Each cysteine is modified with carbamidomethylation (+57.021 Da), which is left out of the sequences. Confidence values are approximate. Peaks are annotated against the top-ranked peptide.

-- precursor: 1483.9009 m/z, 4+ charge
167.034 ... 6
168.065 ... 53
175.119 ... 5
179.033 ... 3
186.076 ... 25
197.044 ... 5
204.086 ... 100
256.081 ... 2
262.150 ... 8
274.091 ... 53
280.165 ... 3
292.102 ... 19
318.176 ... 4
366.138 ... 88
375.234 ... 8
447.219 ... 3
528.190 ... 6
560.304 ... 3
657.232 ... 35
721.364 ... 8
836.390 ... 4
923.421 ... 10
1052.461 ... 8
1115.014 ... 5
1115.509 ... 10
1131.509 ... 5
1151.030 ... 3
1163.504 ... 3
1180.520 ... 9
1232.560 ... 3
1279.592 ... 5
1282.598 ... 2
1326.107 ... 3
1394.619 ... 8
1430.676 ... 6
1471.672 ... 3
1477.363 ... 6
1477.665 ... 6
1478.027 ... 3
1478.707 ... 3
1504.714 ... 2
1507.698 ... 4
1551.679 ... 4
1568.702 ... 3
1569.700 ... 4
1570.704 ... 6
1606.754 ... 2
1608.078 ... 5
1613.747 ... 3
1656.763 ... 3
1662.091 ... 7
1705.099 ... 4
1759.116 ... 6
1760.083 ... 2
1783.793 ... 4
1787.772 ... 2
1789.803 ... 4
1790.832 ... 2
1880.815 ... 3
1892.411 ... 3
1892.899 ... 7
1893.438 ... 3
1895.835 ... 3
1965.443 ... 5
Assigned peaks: y1 +R 175.119, y2 +S 262.150, y3 +L 375.234, y6 +CSV 721.364, y7 +D 836.390, y8 +S 923.421, y9 +E 1052.461, y10 +Q 1180.520, y11 +V 1279.592, y12 +D 1394.619, y13 +L 1507.698, y14 +V 1606.754, y10-NH3 1163.504, HexNAc-2H2O 168.065, HexNAc-H2O 186.076, HexNAc 204.086, NeuAc-H2O 274.091, NeuAc 292.102, HexHexNAc 366.138, Hex2HexNAc 528.190, HexHexNAcNeuAc 657.232, Y1 2+ 1892.411, Y1+Fuc 2+ 1965.443, Y1 2+ isotope 1892.899
Putative peptide: IADAHLDRVEN[Glycan:HexNAc4Hex5Fuc1NeuAc2]TTVYYLVLDVQESDCSVLSR via the M+1 peak
P(correct): 90%
Elemental formula: C244H392N48O119S
Monoisotopic mass: 5930.5819 Da
Matched intensity: 75%
Backbone bonds with an ion: 12 of 30
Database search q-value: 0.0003
Order not fixed by the main ion series: I1-L17, C26-V28

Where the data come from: Experimental condition: material: plasma. Digestion protease: trypsin. The peptide ions were fragmented by HCD.